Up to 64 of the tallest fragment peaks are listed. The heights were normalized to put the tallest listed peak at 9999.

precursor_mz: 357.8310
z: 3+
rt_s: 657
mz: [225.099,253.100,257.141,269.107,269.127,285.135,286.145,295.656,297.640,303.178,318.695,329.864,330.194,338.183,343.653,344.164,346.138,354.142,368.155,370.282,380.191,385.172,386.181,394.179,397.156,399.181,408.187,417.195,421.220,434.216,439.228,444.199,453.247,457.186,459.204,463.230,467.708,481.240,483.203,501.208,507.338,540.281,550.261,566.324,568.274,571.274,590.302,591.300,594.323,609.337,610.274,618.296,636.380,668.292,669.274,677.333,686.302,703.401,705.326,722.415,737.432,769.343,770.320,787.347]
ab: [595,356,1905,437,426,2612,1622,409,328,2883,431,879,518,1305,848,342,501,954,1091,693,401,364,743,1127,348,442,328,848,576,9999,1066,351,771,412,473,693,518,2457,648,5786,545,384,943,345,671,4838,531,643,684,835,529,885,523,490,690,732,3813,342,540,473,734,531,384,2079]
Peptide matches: {"HFTDHMQR": "very strong, 99%"}
Modified residues: none
Molecular formula: C45H66N16O13S
Monoisotopic mass: 1070.4716 Da
Precursor error: -0.4 ppm
Intensity explained: 63%
Bond coverage: 6 of 7
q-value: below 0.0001
Measured neutral mass: 1070.471 Da
Peak assignments: 303.178 is y2, 434.216 is y3, 571.274 is y4, 286.145 is y4++, 686.302 is y5, 343.653 is y5++, 787.347 is y6, 394.179 is y6++, 467.708 is y7++, 285.135 is b2, 386.181 is b3, 501.208 is b4, 417.195 is y3-NH3, 668.292 is y5-H2O, 669.274 is y5-NH3, 769.343 is y6-H2O, 770.320 is y6-NH3, 385.172 is y6-H2O++, 459.204 is y7-NH3++, 483.203 is b4-H2O, 257.141 is a2, 269.107 is int HM, 354.142 is int TDH

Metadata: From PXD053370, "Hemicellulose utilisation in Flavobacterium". Origin (species): Flavobacterium sp. F52. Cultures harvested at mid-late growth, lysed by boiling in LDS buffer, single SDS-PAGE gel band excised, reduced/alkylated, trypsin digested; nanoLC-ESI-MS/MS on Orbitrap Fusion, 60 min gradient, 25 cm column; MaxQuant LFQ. Experimental condition: strain: DSM2064 (UW101); material: whole cells; medium: minimal A medium with xyloglucan. The digest was prepared with trypsin. Spectra from Orbitrap Fusion.